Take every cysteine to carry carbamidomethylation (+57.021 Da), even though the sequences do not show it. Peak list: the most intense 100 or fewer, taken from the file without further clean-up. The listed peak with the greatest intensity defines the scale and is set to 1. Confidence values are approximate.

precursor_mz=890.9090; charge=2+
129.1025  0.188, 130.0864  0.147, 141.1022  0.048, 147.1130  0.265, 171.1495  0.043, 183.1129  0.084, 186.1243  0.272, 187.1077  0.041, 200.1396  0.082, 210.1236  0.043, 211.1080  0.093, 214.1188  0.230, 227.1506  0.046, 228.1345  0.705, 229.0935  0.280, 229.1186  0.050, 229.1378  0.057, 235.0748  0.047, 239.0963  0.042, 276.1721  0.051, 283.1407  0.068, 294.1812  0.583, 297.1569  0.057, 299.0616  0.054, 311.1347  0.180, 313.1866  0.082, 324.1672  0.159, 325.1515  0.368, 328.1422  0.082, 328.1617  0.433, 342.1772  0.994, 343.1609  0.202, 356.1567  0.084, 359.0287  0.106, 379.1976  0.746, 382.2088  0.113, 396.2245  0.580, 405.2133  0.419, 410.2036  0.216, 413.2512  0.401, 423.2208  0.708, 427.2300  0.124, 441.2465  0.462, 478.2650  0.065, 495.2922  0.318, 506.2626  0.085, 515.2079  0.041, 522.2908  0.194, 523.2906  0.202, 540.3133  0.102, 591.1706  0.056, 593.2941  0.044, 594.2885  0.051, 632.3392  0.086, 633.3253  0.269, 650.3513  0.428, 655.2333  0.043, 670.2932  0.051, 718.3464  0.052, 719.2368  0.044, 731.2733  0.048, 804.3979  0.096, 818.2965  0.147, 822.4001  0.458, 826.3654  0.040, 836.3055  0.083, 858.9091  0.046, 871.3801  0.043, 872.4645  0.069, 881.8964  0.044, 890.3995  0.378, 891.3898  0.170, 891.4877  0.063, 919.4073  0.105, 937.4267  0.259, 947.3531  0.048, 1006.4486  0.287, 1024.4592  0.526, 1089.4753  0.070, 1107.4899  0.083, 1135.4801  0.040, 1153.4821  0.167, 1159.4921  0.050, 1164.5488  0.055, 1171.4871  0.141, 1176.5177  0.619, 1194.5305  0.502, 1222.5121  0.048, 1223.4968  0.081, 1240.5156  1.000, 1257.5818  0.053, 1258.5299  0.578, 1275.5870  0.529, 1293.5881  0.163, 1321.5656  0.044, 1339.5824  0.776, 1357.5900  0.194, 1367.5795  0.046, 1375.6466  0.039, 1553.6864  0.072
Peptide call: no reliable match
Measured neutral mass: 1779.803 Da

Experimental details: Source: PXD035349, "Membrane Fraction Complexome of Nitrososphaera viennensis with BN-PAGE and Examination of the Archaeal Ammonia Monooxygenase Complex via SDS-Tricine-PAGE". Sample origin: Nitrososphaera viennensis EN76. Experimental condition: strain: EN76; material: membrane fraction; medium: freshwater medium with ammonium chloride and pyruvate; setting: continuous bioreactor culture; extract: n-dodecyl-beta-D-maltoside solubilised membrane proteins, gel bands. For digestion, trypsin was used. The data come from Q Exactive HF. Note that fragments of known charge are reported as if singly charged.